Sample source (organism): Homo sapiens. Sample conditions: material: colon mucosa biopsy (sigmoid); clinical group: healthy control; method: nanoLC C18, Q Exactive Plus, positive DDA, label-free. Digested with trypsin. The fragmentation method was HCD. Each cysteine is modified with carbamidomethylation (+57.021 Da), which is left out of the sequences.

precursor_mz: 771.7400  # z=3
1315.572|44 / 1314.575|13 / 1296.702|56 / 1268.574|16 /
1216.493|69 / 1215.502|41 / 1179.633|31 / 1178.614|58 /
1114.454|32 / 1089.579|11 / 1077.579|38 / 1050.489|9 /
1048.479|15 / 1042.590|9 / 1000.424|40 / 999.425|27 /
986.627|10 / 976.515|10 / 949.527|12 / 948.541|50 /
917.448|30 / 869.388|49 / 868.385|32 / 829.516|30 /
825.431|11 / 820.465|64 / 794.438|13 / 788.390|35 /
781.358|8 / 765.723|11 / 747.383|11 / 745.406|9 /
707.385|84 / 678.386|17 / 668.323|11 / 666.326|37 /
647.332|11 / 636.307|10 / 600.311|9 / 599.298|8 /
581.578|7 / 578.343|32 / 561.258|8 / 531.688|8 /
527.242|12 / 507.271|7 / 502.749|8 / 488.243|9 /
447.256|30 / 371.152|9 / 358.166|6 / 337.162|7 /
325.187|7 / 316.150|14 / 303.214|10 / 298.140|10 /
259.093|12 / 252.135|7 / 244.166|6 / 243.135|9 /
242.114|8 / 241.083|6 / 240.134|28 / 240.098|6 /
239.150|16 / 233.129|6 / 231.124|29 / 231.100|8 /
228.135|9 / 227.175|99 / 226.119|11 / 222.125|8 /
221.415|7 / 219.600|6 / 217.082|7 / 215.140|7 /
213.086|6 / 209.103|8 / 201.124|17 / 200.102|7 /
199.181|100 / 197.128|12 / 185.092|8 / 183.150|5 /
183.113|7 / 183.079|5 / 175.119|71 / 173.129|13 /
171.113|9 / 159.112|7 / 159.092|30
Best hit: QKHAQAVEELTEQLEQFKR isolated at M+1 (90%)
Mods: none | Calculated monoisotopic mass: 2311.1921 Da | Cleavages seen: 9 of 18 | Source protein: Myosin-11 (MYH11, P35749) | Residues: 1199-1217 | Species: Homo sapiens | Measured neutral mass: 2312.198 Da (M+1 peak) | Residues whose order the peaks leave open: Q1-A4, Q5-L10, Q16-F17
Fragment matches: 175.119 y(1) | 303.214 y(2) | 578.343 y(4) | 707.385 y(5) | 820.465 y(6) | 948.541 y(7) | 1077.579 y(8) | 1178.614 y(9) | 233.129 b(4)²⁺ | 239.150 b(2)-H2O | 240.134 b(2)-NH3 | 647.332 b(6)-NH3 | 745.406 b(7)-H2O | 502.749 b(9)-NH3²⁺ | 765.723 precursor-NH3³⁺ | 337.162 internal HAQ